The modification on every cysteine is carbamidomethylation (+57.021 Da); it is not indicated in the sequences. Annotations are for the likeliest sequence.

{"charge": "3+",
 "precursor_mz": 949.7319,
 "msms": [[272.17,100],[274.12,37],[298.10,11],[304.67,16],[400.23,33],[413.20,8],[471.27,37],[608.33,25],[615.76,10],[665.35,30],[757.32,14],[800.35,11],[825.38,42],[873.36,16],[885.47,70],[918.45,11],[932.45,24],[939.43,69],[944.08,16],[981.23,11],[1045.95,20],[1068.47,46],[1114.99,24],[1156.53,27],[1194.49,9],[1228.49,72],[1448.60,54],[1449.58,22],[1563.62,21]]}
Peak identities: 272.17 is y2, 274.12 is b2, 298.10 is int. CH, 304.67 is y5++, 400.23 is y3, 413.20 is y7++, 471.27 is y4, 608.33 is y5, 665.35 is y6, 757.32 is b6, 825.38 is y7, 873.36 is y15-NH3++, 939.43 is y8, 944.08 is parent-NH3+++, 1045.95 is y19++, 1068.47 is y9, 1156.53 is b11, 1194.49 is y21++, 1228.49 is y10, 1448.60 is y12, 1563.62 is y13
Leading candidate: ICSVCHAGTVAQDGYCENCGHAQPR
Match confidence: 99%
Elemental formula: C113H175N39O40S4
Calculated monoisotopic mass: 2846.1741 Da
Precursor mass error: -0.1 ppm
Intensity explained: 79%
Backbone bonds with an ion: 15 of 24
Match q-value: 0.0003
From protein: PPM-type phosphatase domain-containing protein (SRIMR7_26725, A0ABY3Z600)
Protein positions: 291-315
Species: Streptomyces rimosus
Stretches of unproven order: I1-C2, S3-V4, C5-H6, A7-A11, G14-Y15, P24-R25

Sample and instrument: Biological source: Streptomyces rimosus subsp. rimosus. Experimental condition: material: cells. Digested with trypsin. Mass spectrometer used: Q Exactive HF. Fragment peaks have been charge-reduced to 1+ wherever their charge could be determined.